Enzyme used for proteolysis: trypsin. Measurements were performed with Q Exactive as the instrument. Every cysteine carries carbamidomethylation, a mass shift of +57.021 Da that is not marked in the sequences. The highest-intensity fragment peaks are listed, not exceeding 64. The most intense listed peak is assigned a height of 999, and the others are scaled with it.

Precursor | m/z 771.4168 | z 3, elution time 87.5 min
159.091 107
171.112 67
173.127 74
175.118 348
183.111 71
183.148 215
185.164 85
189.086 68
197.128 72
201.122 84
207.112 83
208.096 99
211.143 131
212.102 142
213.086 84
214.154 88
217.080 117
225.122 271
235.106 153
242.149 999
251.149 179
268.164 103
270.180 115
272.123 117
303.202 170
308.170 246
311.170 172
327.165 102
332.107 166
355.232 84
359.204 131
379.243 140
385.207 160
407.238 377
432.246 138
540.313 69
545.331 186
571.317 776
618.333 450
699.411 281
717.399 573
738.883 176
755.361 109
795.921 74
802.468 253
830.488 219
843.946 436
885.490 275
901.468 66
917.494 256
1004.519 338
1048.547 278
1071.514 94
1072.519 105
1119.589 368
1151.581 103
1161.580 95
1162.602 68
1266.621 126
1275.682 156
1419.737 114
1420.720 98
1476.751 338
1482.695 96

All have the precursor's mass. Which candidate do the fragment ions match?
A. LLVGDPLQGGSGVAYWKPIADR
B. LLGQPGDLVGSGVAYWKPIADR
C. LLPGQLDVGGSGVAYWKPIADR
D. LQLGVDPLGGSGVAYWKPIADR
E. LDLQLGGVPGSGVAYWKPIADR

Choice D, LQLGVDPLGGSGVAYWKPIADR.

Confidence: 99%
Peaks accounted for: 175.118 y1 | 571.317 y5 | 699.411 y6 | 885.490 y7 | 1048.547 y8 | 1119.589 y9 | 1275.682 y11 | 1419.737 y13 | 1476.751 y14 | 738.883 y14 2+ | 843.946 y16 2+ | 901.468 y17 2+ | 242.149 b2 | 355.232 b3 | 225.122 b2-NH3 | 214.154 a2 | 171.112 int. LG | 183.148 int. PL-CO | 207.112 int. AY-CO | 211.143 int. PL | 213.086 int. DP | 235.106 int. AY | 268.164 int. PLG | 270.180 int. LGV | 272.123 int. GVD | 385.207 int. LGVD | 159.091 immonium W